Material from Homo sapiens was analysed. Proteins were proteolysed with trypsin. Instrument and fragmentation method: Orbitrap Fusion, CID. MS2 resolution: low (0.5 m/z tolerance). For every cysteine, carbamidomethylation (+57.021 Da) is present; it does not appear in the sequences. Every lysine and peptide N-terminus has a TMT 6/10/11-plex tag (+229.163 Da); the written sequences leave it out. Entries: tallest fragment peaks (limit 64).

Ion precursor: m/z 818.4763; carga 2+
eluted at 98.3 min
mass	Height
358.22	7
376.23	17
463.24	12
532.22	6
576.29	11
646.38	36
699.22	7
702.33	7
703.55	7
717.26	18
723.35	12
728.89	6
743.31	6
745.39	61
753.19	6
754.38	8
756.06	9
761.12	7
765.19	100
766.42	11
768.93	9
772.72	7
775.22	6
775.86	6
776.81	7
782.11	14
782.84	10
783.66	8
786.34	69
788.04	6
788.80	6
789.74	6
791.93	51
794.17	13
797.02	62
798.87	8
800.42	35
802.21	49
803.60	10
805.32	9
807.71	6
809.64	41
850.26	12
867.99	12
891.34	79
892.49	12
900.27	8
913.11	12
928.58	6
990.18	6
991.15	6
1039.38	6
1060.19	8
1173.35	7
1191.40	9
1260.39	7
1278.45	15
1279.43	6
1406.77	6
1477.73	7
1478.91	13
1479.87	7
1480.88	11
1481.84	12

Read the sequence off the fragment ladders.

The neutral mass is 1634.938 Da for the 2+ precursor at m/z 818.4763.

For the y series, read from the C-terminus and start from water plus a proton (19.018):
y1 376.23: +357.21 = K(+229.16)
y2 463.24: +87.01 = S
y3 576.29: +113.05 = L/I
y4 723.35: +147.06 = F
y5 794.17: +70.82 = A
y6 891.34: +97.17 = P
y 1191.40: +300.06 = a gap that fits H + Y, or N + W (order open)
y 1278.45: +87.05 = S
From the last y ion to the intact peptide (MH+): 357.50 = Q with the terminal +229.16

The b series goes from the N-terminus, and its starting value is a proton (1.007):
b 532.22: +531.21 = a gap (residues unknown)
b 646.38: +114.16 = N
b 745.39: +99.01 = V

b 532.22 plus y 1191.40 differs from the neutral mass plus two protons by 86.67 = S

The match is the peptide QSSNVPAFLSK. Its calculated mass is 1634.940 Da. The masses do not tell L from I, so that choice is not read from the ladders.

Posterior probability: 99%
Peak labels:
- 376.23: y1
- 463.24: y2
- 576.29: y3
- 723.35: y4
- 794.17: y5
- 891.34: y6
- 1191.40: y9
- 1278.45: y10
- 532.22: b3
- 646.38: b4
- 745.39: b5
- 717.26: a5
- 809.64: precursor-H2O²⁺
- 892.49: y6+i
- 1279.43: y10+i